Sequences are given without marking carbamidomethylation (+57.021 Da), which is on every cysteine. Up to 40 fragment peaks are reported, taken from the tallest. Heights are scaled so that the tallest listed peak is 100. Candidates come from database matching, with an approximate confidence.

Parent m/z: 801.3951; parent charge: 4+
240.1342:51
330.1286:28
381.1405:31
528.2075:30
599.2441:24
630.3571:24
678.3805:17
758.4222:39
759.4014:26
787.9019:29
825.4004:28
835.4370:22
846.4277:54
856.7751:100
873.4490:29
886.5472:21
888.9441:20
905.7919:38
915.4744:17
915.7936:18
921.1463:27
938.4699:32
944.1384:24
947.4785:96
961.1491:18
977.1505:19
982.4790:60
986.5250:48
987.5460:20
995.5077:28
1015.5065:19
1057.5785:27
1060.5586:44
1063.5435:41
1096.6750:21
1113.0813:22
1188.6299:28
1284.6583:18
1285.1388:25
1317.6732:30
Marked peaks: 630.36 y6+, 759.40 y7+, 846.43 y8+, 947.48 y9+, 1060.56 y10+, 1188.63 y11+, 1317.67 y12+, 787.90 y14++, 888.94 y16++, 938.47 y17++, 1063.54 y19++, 1113.08 y20++, 1284.66 y23++, 856.78 y23+++, 905.79 y24+++, 944.14 y25+++, 982.48 y26+++, 1015.51 y27+++, 240.13 b3-H2O+, 330.13 internal-VDD
Leading candidate: ASVDDFPM[Oxidation]VVHLVSDEKEQLTSEALEAAR
Assignment confidence: 99%
PTMs: oxidation on M8; Formula: C137H220N36O50S; Theoretical neutral mass: 3201.5500 Da; Backbone bonds with an ion: 17 of 28; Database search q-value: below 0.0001; Species: Ectocarpus siliculosus; Observed mass: 3201.551 Da; Order not fixed by the main ion series: A1-S2, P7-V9, H11-L12, S14-D15, E16-K17, A24-R29

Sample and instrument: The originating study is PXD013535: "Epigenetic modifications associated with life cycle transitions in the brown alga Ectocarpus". The analysed material came from Ectocarpus siliculosus. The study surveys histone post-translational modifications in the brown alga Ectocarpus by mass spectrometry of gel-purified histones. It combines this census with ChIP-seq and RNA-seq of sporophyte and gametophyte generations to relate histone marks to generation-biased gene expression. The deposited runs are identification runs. Sample conditions: strain: Ec32; material: histones from isolated nuclei; extract: acid-extracted histones, SDS-PAGE gel band, protease digest. Peptides were produced with trypsin as the protease. Spectra from Q Exactive HF-X, fragmentation method HCD.